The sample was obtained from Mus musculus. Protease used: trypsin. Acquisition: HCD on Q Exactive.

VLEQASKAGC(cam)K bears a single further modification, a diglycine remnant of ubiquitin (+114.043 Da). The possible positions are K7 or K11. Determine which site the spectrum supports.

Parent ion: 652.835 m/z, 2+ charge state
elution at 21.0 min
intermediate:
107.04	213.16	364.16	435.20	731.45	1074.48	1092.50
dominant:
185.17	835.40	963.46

The modification must be on K7, not on K11, to fit y3 at 364.16 and y4 at 435.20. With the modification at K7, the peptide reads VLEQASK(gg)AGC(cam)K.

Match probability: 99%
Labelled peaks:
364.16  y3
435.20  y4
835.40  y7
963.46  y8
1092.50  y9
213.16  b2
1074.48  y9-H2O
185.17  a2